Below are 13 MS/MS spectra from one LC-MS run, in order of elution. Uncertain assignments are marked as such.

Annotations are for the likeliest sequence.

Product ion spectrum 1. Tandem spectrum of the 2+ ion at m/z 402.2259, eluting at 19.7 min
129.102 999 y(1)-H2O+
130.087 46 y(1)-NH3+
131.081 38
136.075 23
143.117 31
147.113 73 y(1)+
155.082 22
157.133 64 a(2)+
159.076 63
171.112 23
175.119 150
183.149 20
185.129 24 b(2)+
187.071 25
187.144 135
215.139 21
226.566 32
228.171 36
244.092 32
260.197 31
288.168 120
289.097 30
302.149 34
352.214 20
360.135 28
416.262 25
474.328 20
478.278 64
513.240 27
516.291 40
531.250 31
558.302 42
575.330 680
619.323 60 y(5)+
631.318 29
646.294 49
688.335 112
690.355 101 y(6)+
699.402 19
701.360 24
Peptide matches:
- LAC(+57.02)QIAK	highly likely
Bond coverage: 3 of 6; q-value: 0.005

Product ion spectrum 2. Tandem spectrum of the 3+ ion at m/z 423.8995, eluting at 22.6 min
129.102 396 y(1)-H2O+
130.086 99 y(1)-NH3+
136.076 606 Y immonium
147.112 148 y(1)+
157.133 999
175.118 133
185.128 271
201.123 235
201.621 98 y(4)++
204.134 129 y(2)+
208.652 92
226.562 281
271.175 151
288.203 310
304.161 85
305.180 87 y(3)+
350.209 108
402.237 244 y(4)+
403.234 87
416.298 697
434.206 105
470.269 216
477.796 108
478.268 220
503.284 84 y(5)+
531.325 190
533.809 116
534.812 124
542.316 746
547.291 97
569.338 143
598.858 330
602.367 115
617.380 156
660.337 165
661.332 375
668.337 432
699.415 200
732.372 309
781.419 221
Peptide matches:
- VKNVYYTPTGK	almost certain
Bond coverage: 5 of 10; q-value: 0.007

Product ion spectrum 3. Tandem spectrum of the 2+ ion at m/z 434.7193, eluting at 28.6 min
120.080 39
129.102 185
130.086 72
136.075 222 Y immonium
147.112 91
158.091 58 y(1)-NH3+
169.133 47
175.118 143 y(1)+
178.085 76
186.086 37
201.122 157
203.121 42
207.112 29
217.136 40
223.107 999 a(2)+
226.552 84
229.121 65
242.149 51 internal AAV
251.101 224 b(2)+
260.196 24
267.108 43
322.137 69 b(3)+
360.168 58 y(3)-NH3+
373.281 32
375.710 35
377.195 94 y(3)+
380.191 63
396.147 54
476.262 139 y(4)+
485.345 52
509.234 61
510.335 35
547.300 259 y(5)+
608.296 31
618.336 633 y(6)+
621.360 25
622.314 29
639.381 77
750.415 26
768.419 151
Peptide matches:
- SYAAVMAR	almost certain
Bond coverage: 5 of 7; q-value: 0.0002

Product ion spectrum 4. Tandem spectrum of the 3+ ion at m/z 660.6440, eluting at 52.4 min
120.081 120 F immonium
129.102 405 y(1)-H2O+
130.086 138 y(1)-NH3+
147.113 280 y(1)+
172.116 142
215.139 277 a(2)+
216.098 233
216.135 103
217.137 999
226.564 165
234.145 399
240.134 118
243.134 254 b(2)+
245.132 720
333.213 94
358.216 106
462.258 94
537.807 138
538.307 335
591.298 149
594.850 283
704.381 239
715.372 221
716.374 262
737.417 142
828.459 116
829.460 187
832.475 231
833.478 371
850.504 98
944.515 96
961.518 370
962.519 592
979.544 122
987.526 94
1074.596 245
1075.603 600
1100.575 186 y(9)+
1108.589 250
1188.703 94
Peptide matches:
- LEEFC(+57.02)SNPEWNKEGLK	about even

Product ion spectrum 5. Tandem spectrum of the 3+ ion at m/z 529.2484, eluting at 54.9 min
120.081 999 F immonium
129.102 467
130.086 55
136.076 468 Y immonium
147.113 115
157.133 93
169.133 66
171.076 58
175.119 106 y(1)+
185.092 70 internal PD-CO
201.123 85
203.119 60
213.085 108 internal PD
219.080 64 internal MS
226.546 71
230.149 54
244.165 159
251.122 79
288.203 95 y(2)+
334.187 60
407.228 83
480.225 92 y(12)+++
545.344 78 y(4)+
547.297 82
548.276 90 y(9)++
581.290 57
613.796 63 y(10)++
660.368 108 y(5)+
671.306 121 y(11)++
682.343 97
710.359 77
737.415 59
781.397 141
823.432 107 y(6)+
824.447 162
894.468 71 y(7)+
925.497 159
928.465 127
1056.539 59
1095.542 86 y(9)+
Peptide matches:
- FPDMSNAYDKELR	almost certain
Bond coverage: 10 of 12; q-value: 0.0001

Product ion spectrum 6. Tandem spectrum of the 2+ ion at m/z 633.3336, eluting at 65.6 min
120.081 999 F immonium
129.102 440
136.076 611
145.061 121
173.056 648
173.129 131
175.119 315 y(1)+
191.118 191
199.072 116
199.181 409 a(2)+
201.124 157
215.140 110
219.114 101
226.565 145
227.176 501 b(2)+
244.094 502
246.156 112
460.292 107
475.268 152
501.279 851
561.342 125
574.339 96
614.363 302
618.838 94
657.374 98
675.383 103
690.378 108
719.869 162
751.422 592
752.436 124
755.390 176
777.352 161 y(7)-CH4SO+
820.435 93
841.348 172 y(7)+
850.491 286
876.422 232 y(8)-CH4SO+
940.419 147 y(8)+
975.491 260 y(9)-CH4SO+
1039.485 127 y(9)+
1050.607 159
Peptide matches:
- ILVVDDAAFM(+15.99)R	highly likely
Bond coverage: 4 of 10; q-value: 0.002
Likely interfering peptide: DGAFASDGESLVHIPASAR, 3+, precursor 633.98. Ions: 173.056 -> b(2)+; 244.094 -> b(3)+; 246.156 -> y(2)+; 501.279 -> y(5)+; 614.363 -> y(6)+; 751.422 -> y(7)+; 850.491 -> y(8)+; 1050.607 -> y(10)+

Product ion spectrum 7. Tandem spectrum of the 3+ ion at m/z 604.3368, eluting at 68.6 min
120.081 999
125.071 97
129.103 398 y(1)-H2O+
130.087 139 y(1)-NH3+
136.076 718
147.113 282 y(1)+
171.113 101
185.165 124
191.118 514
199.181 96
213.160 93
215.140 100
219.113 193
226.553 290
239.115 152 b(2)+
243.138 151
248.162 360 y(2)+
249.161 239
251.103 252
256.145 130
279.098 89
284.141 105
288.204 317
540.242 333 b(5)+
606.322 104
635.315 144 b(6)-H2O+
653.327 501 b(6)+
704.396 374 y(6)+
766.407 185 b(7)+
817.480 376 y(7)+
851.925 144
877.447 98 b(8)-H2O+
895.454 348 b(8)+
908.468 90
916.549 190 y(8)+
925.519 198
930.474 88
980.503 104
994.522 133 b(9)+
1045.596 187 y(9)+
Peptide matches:
- HTATEILEVLVNKDTK	almost certain
Bond coverage: 9 of 15; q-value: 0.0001

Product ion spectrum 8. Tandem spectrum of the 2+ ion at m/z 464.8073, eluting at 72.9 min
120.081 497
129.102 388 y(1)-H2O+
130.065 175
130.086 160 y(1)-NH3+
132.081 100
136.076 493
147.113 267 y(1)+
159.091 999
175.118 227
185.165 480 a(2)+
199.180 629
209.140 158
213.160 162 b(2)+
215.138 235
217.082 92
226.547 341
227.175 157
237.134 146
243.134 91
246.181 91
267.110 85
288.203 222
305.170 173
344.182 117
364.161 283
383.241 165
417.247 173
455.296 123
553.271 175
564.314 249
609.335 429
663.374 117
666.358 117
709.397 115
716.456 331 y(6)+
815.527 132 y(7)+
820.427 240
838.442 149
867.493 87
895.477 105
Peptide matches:
- IVLETLLK	highly likely
Bond coverage: 3 of 7; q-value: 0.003

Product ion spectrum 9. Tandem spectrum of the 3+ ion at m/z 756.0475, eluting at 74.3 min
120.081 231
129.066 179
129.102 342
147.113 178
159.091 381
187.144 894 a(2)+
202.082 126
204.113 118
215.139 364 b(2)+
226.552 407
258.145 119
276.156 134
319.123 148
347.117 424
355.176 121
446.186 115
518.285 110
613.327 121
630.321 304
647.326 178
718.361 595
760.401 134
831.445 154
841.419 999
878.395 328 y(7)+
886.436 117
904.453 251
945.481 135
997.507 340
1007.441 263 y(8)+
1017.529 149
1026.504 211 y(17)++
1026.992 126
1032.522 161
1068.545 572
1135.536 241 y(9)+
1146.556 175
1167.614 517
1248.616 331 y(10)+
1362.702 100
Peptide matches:
- TLMETTEVILKEPENYEAR	about even
- TLMETTEVLLKEPENYEAR	about even
Likely interfering peptide: AGEGGKLFGSLTNSNIAEEIEK, 3+, precursor 755.38. Ions: 129.066 -> b(2)+; 147.113 -> y(1)+; 276.156 -> y(2)+; 613.327 -> b(7)+; 647.326 -> y(5)+; 718.361 -> y(6)+; 760.401 -> b(8)+; 831.445 -> y(7)+; 904.453 -> b(10)+; 945.481 -> y(8)+; 1017.529 -> b(11)+; 1032.522 -> y(9)+; 1146.556 -> y(10)+

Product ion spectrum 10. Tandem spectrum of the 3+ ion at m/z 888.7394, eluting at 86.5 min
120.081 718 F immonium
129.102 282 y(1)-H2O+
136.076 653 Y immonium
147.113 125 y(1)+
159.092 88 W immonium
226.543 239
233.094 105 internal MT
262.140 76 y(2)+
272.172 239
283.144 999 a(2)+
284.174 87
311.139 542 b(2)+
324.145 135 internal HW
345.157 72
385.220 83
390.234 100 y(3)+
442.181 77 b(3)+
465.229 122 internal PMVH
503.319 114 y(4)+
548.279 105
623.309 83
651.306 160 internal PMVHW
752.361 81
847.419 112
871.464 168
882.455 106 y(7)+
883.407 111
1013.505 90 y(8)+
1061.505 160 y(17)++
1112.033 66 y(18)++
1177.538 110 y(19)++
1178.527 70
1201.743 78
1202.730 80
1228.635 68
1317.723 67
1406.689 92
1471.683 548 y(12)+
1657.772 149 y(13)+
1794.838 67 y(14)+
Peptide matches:
- FYMTPMVHWPETMMTYDIKDK	almost certain
Bond coverage: 12 of 20; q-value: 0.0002

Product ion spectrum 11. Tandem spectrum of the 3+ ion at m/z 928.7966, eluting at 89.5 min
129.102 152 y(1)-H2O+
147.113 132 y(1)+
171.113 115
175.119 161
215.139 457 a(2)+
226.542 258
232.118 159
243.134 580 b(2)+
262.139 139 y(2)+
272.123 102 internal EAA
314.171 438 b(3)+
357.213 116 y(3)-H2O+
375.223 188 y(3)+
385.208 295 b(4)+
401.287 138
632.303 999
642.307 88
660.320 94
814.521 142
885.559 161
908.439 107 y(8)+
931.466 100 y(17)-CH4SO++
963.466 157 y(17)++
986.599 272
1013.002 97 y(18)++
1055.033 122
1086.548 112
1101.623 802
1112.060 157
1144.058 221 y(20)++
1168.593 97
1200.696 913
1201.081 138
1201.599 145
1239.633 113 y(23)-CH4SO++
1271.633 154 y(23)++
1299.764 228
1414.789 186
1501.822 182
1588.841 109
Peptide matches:
- IEAAIDFVTSTGREC(+57.02)LITDM(+15.99)AVLDK	highly likely
Bond coverage: 10 of 24; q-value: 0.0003

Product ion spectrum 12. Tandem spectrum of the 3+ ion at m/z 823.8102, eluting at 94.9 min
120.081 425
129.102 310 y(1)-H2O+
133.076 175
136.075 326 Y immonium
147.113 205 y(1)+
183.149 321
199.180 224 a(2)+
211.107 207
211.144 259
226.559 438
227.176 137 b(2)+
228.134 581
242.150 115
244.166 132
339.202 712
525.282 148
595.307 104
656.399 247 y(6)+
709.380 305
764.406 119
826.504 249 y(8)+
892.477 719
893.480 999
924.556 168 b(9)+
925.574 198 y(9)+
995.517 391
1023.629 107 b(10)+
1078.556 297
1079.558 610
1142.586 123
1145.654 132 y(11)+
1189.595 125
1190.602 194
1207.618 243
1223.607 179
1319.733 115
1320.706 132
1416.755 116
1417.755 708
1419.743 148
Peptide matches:
- ILNKEAVVGVIGMGYVGLPLAVEK	highly likely
Bond coverage: 8 of 23; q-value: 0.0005

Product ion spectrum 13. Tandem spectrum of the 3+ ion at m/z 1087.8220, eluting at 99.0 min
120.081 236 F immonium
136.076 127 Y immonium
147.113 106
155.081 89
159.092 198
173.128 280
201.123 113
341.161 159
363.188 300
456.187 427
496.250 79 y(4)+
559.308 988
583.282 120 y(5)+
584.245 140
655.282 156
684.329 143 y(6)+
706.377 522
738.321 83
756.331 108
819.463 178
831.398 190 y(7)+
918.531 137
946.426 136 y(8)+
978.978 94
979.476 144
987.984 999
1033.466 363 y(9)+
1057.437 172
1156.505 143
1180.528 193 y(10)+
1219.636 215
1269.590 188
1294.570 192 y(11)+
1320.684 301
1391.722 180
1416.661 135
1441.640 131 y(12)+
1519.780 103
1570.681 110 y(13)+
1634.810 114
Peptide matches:
- AGSYSIFYTTSDTPTVEFNFSDFTSGTYR	highly likely
Bond coverage: 10 of 28; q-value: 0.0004
Likely interfering peptide: TVPGWDQATWDVIFPVSEK, 2+, precursor 1088.04. Ions: 147.113 -> y(1)+; 201.123 -> b(2)+; 363.188 -> y(3)+; 559.308 -> y(5)+; 706.377 -> y(6)+; 819.463 -> y(7)+; 918.531 -> y(8)+; 1219.636 -> y(10)+; 1320.684 -> y(11)+; 1391.722 -> y(12)+; 1519.780 -> y(13)+; 1634.810 -> y(14)+

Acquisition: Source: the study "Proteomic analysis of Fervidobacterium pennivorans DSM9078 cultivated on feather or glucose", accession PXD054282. The sample comes from Fervidobacterium pennivorans DSM 9078. Recorded for this sample: strain: DSM 9078; genome: CP003260. Peptides were generated by digestion with trypsin. Tandem mass spectra were obtained on Orbitrap Exploris 480.